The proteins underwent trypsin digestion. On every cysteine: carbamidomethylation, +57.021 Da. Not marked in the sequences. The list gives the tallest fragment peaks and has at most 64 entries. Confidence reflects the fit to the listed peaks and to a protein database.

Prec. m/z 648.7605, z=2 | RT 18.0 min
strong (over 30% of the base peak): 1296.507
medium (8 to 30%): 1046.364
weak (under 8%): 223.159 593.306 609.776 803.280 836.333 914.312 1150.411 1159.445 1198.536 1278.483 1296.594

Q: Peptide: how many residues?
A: Residues: 9.

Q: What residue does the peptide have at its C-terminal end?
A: Lysine, symbol K.

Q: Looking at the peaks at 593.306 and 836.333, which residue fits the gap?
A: Gap of 243.027 observed, consistent with residue mass 243.030 for tyrosine (Y) with phosphorylation.

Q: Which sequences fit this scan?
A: HINEVY[+79.9663]Y[+79.9663]AK (very strong)

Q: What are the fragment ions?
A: 223.159 (a2) | 593.306 (b5) | 803.280 (y5) | 836.333 (b6) | 914.312 (y6-H2O) | 1046.364 (y7) | 1150.411 (b8) | 1159.445 (y8) | 1296.507 (precursor)

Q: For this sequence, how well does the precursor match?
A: Computed m/z 648.7567, giving +5.8 ppm error.

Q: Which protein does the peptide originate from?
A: Dual specificity tyrosine-phosphorylation-regulated kinase 1A (DYRK1A, Q13627), residues 106 to 114; it is shared, with other genes numbering 1.

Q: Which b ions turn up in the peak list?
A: b5, b6 and b8.

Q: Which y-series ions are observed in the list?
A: y5, y7 and y8.